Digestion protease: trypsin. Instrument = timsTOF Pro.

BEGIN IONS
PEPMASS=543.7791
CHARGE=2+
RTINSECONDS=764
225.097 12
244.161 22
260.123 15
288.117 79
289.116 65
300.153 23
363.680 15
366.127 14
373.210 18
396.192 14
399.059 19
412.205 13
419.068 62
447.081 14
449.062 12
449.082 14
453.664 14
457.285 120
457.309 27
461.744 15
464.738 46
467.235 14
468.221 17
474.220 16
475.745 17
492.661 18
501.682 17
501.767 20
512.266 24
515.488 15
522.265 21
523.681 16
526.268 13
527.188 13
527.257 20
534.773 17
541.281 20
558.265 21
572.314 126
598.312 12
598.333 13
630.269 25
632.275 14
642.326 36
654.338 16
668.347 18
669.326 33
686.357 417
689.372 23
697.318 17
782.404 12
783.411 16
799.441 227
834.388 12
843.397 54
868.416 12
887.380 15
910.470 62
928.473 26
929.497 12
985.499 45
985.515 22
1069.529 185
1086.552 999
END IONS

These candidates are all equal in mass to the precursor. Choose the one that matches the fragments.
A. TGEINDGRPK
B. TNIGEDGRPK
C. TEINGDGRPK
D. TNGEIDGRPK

TGEINDGRPK, listed as A.

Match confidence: 99%
Assigned peaks: 244.161: y2, 260.123: a3, 288.117: b3, 300.153: internal GEI, 457.285: y4, 464.738: y8²⁺, 534.773: parent-H2O²⁺, 572.314: y5, 630.269: b6, 668.347: y6-H2O, 669.326: y6-NH3, 686.357: y6, 782.404: y7-NH3, 799.441: y7, 843.397: b8, 910.470: y8-H2O, 928.473: y8, 985.499: y9, 1086.552: parent